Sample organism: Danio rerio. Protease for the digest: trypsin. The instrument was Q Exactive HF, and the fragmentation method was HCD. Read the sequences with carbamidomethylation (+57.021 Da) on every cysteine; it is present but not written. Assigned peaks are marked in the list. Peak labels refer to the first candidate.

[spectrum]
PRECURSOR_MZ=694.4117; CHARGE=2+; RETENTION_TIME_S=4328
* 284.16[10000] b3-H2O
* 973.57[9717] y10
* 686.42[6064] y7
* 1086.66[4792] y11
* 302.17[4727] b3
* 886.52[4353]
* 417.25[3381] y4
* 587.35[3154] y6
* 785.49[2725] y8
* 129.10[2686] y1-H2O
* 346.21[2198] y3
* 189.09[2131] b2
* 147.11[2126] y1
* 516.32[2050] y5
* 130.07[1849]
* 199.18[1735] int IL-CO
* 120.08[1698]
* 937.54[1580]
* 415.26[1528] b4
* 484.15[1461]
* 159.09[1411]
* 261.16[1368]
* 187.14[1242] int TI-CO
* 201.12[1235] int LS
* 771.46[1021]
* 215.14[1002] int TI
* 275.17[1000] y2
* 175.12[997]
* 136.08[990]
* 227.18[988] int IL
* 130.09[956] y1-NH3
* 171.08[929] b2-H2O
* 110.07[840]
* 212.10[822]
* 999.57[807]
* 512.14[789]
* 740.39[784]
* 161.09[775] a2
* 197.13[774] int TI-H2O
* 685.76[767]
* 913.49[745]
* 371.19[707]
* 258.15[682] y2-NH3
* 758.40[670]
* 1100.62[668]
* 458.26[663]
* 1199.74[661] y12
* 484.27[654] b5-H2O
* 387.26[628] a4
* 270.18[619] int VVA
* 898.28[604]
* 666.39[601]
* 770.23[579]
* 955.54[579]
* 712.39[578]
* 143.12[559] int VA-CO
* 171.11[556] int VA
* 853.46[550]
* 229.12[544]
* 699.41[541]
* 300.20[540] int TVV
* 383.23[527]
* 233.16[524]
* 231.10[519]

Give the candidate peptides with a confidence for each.
STILSTVVAVAAQK
Certainty: very high, 99%